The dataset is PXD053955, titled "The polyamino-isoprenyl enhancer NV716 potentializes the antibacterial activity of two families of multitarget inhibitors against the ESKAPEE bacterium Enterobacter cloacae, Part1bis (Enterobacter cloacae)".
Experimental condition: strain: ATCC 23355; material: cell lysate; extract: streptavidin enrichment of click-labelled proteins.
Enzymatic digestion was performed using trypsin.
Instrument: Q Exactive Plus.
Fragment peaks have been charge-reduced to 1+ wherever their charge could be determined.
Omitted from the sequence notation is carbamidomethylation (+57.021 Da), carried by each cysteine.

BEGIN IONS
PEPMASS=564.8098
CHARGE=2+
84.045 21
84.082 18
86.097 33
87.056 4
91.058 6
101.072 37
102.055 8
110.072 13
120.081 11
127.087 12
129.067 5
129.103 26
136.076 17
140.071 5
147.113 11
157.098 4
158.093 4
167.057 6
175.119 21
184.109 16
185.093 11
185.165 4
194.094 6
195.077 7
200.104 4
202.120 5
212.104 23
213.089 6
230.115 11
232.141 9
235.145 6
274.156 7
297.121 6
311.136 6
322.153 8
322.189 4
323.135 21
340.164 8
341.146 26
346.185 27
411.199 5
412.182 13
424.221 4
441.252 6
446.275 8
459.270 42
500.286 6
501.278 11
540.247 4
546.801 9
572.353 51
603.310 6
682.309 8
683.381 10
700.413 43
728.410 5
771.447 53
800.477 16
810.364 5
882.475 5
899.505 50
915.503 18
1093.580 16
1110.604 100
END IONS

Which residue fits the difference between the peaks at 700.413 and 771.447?
Observed 71.034, residue mass 71.037, matched to alanine (A).

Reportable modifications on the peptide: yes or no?
None.

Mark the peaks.
- y1+, 175.119
- y2+, 232.141
- y3+, 346.185
- y4+, 459.270
- y5+, 572.353
- y6+, 700.413
- y7+, 771.447
- y8+, 899.505
- b2+, 230.115
- y1-NH3+, 158.093
- y6-NH3+, 683.381
- y8-NH3+, 882.475
- b2-H2O+, 212.104
- b2-NH3+, 213.089
- b3-H2O+, 340.164
- b3-NH3+, 341.146
- b4-H2O+, 411.199
- b4-NH3+, 412.182
- b5-NH3+, 540.247
- a1+, 101.072
- a2+, 202.120
- QA internal, 200.104
- immonium Q-NH3, 84.045
- immonium L/I, 86.097
- immonium N, 87.056

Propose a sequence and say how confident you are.
1. QTQAQLINGR [0.99]

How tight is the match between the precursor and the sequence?
Using the theoretical m/z of 564.8096, one obtains an error of +0.3 ppm.

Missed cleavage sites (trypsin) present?
No site was missed.